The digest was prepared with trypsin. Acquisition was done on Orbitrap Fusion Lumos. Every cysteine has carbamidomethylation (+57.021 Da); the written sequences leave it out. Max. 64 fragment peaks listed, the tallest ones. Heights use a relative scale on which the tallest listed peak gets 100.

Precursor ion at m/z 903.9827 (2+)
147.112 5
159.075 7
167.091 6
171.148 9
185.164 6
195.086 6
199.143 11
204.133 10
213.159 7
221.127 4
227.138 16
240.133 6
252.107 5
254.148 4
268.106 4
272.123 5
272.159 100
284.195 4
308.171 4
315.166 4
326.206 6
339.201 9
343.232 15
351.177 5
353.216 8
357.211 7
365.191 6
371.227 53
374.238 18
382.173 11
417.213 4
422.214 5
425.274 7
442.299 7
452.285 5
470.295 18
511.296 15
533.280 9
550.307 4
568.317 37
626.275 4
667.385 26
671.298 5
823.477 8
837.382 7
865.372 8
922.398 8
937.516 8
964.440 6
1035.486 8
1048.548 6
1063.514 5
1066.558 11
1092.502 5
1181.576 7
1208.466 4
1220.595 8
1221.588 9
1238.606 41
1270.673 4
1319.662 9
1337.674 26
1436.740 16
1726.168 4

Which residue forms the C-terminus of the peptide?
Lysine, K.

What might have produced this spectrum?
SAIVVVGDENGVVGHGLGK
Match probability: 99%

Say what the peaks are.
272.159 is b3; 371.227 is b4; 1238.606 is y13; 568.317 is y6; 1337.674 is y14; 667.385 is y7; 374.238 is y4; 470.295 is b5; 1436.740 is y15; 511.296 is y5; 343.232 is a4; 199.143 is int VV; 1066.558 is y11; 204.133 is y2; 1319.662 is y14-H2O; 171.148 is int VV-CO; 1221.588 is y13-NH3; 1220.595 is y13-H2O; 937.516 is y10; 823.477 is y9; 353.216 is b4-H2O; 1181.576 is y12; 159.075 is b2; 213.159 is int IV; 357.211 is y4-NH3; 442.299 is a5; 185.164 is int IV-CO; 167.091 is int GH-CO; 365.191 is int GHGL; 195.086 is int GH; 1048.548 is y11-H2O; 147.112 is y1; 252.107 is int GHG; 351.177 is int VGHG; 272.123 is int VGD; 452.285 is b5-H2O; 284.195 is int AIV; 254.148 is b3-H2O; 308.171 is int HGL

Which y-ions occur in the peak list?
y1, y2, y4, y5, y6, y7, y9, y10, y11, y12, y13, y14 and y15.

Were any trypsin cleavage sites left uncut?
No, none.